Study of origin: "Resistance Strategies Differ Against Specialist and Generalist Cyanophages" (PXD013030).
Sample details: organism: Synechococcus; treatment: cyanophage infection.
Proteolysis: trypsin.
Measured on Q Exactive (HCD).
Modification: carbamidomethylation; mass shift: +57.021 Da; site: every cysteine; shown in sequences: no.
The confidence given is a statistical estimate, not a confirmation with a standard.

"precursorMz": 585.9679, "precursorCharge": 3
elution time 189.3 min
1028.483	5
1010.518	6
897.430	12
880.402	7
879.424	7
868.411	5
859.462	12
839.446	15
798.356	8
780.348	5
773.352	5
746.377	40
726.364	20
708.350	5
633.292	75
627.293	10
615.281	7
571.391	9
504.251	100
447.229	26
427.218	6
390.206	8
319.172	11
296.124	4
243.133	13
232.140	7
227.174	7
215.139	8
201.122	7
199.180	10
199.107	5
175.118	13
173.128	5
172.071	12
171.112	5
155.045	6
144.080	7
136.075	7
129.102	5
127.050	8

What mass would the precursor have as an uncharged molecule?
1754.882 Da, calculated as (m/z − 1.00728) × 3.

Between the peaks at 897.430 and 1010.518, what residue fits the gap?
That is a gap of 113.088, so it matches leucine or isoleucine (L/I) (residue mass 113.084).

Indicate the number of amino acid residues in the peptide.
The peptide is 18 residues long.

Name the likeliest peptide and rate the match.
GNPTVEAEVLLEGGASGR
Conf.: 99%

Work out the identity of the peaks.
y6 504.251; y7 633.292; y8 746.377; y5 447.229; y1 175.118; int(LE) 243.133; b9 897.430; b2 172.071; y9 859.462; y3 319.172; int(LL-28) 199.180; int(PTVEAE) 627.293; y4 390.206; b8 798.356; int(LE-28) 215.139; y7-18 615.281; b9-17 880.402; int(LL) 227.174; b9-18 879.424; int(TV) 201.122; y2 232.140; b2-17 155.045; int(PTVE) 427.218; b10 1010.518; int(TV-28) 173.128; int(PT-28) 171.112; b8-18 780.348; int(PT) 199.107

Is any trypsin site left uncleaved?
None present.